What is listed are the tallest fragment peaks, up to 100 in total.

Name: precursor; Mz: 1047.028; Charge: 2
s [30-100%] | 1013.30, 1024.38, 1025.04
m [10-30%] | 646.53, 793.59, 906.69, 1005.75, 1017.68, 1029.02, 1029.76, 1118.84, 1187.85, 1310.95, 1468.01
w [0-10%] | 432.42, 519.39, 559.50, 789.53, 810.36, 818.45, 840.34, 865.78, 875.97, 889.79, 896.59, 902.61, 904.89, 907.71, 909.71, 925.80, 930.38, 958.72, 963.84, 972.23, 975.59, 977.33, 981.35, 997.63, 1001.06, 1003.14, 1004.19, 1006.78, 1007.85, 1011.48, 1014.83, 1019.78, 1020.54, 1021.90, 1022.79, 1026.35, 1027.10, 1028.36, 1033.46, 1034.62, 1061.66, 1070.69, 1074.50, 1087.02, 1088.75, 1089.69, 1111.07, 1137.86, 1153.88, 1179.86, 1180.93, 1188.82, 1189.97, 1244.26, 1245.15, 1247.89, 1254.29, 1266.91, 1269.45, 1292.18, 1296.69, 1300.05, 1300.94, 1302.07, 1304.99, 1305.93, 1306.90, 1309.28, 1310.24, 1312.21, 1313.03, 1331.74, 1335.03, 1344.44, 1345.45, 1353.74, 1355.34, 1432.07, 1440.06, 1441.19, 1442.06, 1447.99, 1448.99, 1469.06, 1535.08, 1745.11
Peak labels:
559.50	y5
646.53	y6 +S
793.59	y7 +F
906.69	y8 +I
1005.75	y9 +V
1118.84	y10 +L
1304.99	y12 +DA
1468.01	y13 +Y
789.53	b6
975.59	b8 +DA
1088.75	b9 +L
1187.85	b10 +V
1300.94	b11 +I
1447.99	b12 +F
1535.08	b13 +S
1070.69	b9-H2O
907.71	y8 M+1
1006.78	y9 M+1
1089.69	b9 M+1
1188.82	b10 M+1
1302.07	b11 M+1
1305.93	y12 M+1
1448.99	b12 M+1
1469.06	y13 M+1
Best match: YGEYLYDALVIFSPSVEK - 99%
Mods: none; Formula: C100H145N19O30; Calculated mass: 2092.0405 Da; Share of listed intensity explained: 32%; Bond coverage: 8 of 17; Neutral mass: 2092.041 Da; Stretches of unproven order: Y1-L5, D7-A8, P14-K18

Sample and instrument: Organism of origin: Selaginella moellendorffii. Conditions of this sample: run type: fraction series; material: green tissue; extract: native protein extract, size exclusion chromatography; fraction: SEC fraction 06. Cleaved with trypsin. Mass spectrometer used: Orbitrap Fusion Lumos. Low-resolution MS/MS; allow 0.5 m/z on fragment masses.